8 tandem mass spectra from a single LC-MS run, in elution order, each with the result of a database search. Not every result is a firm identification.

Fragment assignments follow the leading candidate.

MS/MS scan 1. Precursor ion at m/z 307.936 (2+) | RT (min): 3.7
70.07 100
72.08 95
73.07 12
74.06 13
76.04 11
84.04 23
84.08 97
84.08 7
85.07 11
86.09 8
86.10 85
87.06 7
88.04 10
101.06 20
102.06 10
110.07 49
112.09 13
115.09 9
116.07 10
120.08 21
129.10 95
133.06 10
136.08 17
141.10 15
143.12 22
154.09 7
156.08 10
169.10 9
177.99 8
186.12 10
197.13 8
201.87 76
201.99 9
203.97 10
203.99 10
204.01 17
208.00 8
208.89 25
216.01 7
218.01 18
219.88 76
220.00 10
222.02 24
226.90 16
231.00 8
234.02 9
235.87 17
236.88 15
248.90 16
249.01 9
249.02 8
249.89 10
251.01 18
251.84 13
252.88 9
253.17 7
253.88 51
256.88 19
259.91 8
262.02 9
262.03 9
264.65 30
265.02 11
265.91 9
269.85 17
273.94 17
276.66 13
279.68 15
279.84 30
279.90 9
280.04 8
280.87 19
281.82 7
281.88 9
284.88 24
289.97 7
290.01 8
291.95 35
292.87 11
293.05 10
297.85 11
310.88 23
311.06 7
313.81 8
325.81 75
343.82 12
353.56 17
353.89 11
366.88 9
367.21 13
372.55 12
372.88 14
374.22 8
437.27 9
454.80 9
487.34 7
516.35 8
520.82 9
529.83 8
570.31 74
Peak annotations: none
Matches: unidentified

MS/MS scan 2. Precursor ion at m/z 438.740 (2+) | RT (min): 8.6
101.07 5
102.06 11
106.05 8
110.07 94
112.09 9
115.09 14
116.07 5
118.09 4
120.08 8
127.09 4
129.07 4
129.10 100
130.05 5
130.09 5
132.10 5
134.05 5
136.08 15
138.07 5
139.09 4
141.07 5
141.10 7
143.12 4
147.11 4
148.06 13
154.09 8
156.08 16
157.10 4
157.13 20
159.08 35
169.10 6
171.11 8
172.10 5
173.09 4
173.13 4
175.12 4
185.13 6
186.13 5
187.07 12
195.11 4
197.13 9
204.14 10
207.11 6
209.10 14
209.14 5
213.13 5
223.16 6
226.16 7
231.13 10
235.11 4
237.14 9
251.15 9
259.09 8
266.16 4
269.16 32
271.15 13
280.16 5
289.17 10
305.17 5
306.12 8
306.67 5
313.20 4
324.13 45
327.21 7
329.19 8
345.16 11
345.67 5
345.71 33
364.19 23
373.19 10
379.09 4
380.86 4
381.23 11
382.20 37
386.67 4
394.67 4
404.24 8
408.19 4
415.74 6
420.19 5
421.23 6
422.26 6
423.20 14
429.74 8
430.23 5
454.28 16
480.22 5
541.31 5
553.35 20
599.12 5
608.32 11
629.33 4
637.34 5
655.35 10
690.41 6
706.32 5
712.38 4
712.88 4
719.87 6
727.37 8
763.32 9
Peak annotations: y1 132.10, y2 269.16, y4 454.28, y5 553.35, y6 690.41, y6++ 345.71, y7++ 381.23, b2 187.07, b3 324.13, b4 423.20, b5 480.22, b6 608.32, b7++ 373.19, y2-H2O 251.15, b3-H2O 306.12, b7-H2O 727.37, b7-H2O++ 364.19, a2 159.08, p-H2O++ 429.74, internal-HVGK 422.26, imm. H 110.07
Matches: {"DAHVGKHI": "near certain, 98%"}
Modified residues: none
Chemical formula: C38H61N13O11

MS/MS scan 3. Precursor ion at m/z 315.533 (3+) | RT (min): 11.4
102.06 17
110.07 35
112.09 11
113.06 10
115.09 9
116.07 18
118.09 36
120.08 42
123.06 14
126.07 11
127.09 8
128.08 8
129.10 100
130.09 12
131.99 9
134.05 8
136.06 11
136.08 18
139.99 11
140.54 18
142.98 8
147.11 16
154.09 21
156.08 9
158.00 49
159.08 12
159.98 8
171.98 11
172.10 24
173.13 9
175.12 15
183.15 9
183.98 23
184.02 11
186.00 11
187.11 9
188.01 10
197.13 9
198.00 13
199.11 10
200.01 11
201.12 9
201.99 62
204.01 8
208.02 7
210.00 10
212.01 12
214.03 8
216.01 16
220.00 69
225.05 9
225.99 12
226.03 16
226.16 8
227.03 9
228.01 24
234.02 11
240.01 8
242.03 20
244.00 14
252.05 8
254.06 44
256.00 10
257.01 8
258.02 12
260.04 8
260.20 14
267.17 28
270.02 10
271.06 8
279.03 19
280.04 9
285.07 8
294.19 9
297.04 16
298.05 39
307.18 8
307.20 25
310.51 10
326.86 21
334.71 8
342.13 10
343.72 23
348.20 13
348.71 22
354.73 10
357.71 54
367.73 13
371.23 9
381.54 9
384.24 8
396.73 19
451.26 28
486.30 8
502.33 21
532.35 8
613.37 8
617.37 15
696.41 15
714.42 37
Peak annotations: none
Matches: unidentified

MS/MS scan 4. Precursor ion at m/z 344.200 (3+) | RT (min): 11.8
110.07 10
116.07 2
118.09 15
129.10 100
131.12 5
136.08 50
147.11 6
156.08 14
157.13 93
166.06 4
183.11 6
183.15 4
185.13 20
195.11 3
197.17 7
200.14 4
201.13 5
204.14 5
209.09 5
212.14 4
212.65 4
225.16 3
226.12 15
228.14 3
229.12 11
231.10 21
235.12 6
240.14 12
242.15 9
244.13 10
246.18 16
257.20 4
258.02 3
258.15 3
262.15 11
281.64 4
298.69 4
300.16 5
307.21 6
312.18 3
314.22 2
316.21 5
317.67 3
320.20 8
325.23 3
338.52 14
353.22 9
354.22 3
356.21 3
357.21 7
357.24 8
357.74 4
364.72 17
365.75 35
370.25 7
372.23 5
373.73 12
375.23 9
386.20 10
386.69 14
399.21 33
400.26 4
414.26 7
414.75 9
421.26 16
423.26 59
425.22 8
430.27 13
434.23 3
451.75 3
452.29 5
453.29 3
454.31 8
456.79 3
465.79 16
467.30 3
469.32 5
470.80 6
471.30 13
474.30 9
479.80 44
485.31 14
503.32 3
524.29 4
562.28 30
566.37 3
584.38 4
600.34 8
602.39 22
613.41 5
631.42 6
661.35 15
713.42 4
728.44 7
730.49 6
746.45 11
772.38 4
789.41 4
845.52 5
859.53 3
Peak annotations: y1 156.08, y2 312.18, y3 399.21, y4 562.28, y4++ 281.64, y5 661.35, y6 789.41, y7++ 451.75, b3 370.25, b4 469.32, y6-NH3 772.38, y6-H2O++ 386.20, y6-NH3++ 386.69, b2-NH3 225.16, b3-NH3 353.22, b4-NH3 452.29, p-NH3+++ 338.52, imm. H 110.07, imm. Y 136.08
Matches: {"KIQVYSRH": "near certain, 99%"}
Modified residues: none
Chemical formula: C46H75N15O12

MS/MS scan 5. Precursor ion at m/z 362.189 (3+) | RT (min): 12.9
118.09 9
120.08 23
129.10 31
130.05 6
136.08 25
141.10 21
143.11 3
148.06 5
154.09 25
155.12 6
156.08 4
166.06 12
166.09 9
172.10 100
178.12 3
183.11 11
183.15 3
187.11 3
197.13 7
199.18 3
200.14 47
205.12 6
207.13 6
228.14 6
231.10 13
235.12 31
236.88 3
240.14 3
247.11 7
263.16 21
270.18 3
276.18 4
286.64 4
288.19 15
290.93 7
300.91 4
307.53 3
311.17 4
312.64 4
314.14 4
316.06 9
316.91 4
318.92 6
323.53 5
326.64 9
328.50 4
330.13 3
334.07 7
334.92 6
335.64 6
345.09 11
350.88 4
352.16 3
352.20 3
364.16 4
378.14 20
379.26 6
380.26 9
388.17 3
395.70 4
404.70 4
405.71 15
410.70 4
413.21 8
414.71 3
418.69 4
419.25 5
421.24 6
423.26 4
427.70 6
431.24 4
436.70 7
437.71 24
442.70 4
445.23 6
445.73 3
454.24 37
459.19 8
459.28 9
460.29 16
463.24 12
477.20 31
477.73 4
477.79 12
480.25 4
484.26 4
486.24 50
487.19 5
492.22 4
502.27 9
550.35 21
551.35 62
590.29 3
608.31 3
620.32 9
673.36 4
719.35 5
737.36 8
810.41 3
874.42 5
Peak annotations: y1 118.09, y2 205.12, y3 352.16, y4 480.25, y5 608.31, y6 737.36, y7 874.42, y7++ 437.71, y8++ 486.24, y2-H2O 187.11, y6-CH4SO 673.36, y6-H2O 719.35, y7-CH4SO 810.41, y7-CH4SO++ 405.71, y8-CH4SO++ 454.24, a2 183.15
Matches: {"LPHEQKM(+15.99)SV": "very likely, 90%"}
Modified residues: oxidation on M7
Chemical formula: C46H77N13O15S

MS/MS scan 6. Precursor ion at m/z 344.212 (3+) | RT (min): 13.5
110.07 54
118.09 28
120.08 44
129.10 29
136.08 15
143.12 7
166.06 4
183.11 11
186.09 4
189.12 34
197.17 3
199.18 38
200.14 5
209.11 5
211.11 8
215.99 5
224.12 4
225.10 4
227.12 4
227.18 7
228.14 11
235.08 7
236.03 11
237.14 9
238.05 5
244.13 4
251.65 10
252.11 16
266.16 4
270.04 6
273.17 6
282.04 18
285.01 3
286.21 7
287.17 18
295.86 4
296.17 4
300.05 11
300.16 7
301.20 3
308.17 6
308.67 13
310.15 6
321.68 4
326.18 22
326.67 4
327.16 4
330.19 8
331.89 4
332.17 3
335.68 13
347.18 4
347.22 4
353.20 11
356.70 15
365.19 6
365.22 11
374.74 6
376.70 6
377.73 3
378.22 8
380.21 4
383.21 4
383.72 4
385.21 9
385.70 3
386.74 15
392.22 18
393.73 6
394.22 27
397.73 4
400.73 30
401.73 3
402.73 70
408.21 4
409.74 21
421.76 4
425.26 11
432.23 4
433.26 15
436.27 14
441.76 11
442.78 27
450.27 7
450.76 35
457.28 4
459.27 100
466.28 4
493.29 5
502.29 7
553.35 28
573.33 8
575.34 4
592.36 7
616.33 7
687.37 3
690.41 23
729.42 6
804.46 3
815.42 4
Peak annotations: y1 118.09, y2 189.12, y3 326.18, y4 425.26, y5 553.35, y6 690.41, y7 804.46, y7++ 402.73, y8++ 459.27, b2 227.18, b7++ 421.76, b8++ 457.28, y3-H2O 308.17, y7-NH3++ 394.22, y8-NH3++ 450.76, a2 199.18, internal-LN-CO 200.14, internal-HA 209.11, internal-NH-CO 224.12, internal-LN 228.14, internal-VH 237.14, internal-NH 252.11, internal-HK 266.16, internal-LNH 365.19, internal-NHK 380.21, internal-KVHA 436.27, internal-LNHK 493.29, internal-HKVH 502.29, imm. H 110.07
Matches: {"LLNHKVHAV": "near certain, 99%"}
Modified residues: none
Chemical formula: C47H79N15O11

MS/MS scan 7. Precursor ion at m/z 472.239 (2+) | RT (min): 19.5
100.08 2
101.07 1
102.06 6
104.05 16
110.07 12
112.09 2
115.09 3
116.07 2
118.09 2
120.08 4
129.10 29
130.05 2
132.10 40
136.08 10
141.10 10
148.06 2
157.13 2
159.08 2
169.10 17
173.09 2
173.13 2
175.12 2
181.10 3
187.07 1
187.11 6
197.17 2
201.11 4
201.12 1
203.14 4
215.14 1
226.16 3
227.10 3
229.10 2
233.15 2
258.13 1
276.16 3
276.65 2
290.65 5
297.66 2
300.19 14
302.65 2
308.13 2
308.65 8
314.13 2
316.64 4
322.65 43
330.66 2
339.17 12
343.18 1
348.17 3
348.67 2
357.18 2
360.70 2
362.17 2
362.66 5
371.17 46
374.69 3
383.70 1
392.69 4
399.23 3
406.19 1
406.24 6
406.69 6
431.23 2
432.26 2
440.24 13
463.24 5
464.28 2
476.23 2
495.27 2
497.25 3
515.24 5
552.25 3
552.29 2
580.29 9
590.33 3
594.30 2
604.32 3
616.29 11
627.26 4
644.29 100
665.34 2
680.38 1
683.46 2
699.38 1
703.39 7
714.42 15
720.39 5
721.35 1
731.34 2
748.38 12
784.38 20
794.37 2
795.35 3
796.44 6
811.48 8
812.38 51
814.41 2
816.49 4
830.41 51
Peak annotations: y1 132.10, y2 203.14, y3 300.19, y6 699.38, y7 796.44, b4 515.24, b4++ 258.13, b5 644.29, b5++ 322.65, b6++ 371.17, b7 812.38, b7++ 406.69, b2-CH4SO 181.10, b5-CH4SO 580.29, b5-NH3 627.26, b5-NH3++ 314.13, b6-H2O++ 362.17, b6-NH3++ 362.66, b7-CH4SO 748.38, b7-H2O 794.37, b7-NH3 795.35, a5 616.29, a7 784.38, p-CH4SO++ 440.24, internal-PA-CO 141.10, internal-PA 169.10, internal-EP 227.10, internal-PRNE 497.25, internal-PRNEP 594.30, internal-PRNEPA 665.34, imm. E 102.06, imm. M 104.05, imm. R-NH3 112.09
Matches: {"M(+15.99)PRNEPAI": "very likely, 95%"}
Modified residues: oxidation on M1
Chemical formula: C39H66N12O13S

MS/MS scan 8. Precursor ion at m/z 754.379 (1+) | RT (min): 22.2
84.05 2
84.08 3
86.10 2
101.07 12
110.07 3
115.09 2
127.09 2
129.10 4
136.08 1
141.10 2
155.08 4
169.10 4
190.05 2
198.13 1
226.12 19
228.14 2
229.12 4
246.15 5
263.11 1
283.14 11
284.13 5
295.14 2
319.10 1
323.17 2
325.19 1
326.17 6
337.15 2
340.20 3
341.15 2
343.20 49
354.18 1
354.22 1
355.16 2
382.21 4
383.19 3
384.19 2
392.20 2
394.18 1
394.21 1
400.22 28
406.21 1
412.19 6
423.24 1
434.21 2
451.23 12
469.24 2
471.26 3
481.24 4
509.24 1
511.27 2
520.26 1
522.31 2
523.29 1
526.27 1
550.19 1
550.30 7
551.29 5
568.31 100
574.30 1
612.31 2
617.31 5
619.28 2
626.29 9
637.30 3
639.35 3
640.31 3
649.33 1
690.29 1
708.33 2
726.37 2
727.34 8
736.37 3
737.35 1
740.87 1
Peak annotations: y2 246.15, y3 343.20, y4 400.22, y5 471.26, y6 568.31, y7 639.35, b3 284.13, b4 355.16, b5 412.19, b6 509.24, b7 637.30, y2-H2O 228.14, y3-H2O 325.19, y4-H2O 382.21, y4-NH3 383.19, y6-NH3 551.29, b4-H2O 337.15, b5-H2O 394.18, b7-H2O 619.28, a5 384.19, a6 481.24, p-H2O 736.37, p-NH3 737.35, internal-GP-CO 127.09, internal-AP-CO 141.10, internal-GP 155.08, internal-AP 169.10, internal-PQ-CO 198.13, internal-PQ 226.12, internal-GPQ 283.14, internal-PAGP 323.17, internal-AGPQ 354.18, internal-PAGPQ 451.23, imm. Q-NH3 84.05, imm. Q 101.07
Matches: {"DAPAGPQV": "near certain, 99%"}
Modified residues: none
Chemical formula: C32H51N9O12

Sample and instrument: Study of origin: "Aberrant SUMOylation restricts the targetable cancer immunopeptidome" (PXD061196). The sample was taken from Homo sapiens. The sample: strain: Karpas-1106P; material: cells (cell line); health: primary mediastinal large B-cell lymphoma; extract: HLA class-I bound peptides (W6/32 immunopurification). No protease digestion was performed before the peptides were measured. Measured on Q Exactive (HCD).